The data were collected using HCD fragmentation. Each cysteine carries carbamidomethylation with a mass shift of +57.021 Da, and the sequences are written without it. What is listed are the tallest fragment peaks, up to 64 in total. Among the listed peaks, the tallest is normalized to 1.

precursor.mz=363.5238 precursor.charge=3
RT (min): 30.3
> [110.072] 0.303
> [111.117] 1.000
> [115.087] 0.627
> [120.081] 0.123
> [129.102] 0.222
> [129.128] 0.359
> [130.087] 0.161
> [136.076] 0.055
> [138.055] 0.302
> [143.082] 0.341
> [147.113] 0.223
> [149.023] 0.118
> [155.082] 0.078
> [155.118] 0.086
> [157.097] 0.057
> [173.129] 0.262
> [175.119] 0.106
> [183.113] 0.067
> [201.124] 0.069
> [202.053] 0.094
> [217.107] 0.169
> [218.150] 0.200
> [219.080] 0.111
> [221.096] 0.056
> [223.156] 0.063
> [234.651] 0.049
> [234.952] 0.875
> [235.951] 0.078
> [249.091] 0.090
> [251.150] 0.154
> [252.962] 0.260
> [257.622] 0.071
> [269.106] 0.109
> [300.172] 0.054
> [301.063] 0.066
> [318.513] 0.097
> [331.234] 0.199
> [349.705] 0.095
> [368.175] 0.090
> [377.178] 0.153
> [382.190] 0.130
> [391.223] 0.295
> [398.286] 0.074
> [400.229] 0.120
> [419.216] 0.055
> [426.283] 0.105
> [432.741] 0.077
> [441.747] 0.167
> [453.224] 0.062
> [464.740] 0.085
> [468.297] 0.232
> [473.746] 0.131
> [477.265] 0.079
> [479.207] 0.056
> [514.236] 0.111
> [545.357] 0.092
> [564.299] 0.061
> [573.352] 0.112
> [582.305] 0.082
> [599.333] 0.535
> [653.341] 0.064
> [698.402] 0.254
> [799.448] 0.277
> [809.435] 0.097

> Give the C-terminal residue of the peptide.
Lysine, symbol K.

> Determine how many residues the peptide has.
10 residues.

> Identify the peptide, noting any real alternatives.
AAM(ox)TVMHLAK
Est. probability: 99%
Close rivals: nothing close

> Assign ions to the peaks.
immonium H (110.07), a2 (115.09), y1-H2O (129.10), y1-NH3 (130.09), b2 (143.08), y1 (147.11), y2-NH3 (201.12), y2 (218.15), y4²⁺ (234.65), y5²⁺ (300.17), y3 (331.23), y6²⁺ (349.71), int. VMH (368.18), int. MHL (382.19), y7-H2O²⁺ (391.22), y7²⁺ (400.23), y8-CH4SO²⁺ (441.75), int. MHLA (453.22), y8-H2O²⁺ (464.74), y4 (468.30), y8²⁺ (473.75), y5-NH3 (582.31), y5 (599.33), y6 (698.40), y7 (799.45)
Apparently also in the isolation window: RVGLFHSDR, charge 3, m/z 362.86; its peaks: y1 (175.12), y3 (377.18), b4 (426.28), y4 (514.24), b5 (573.35)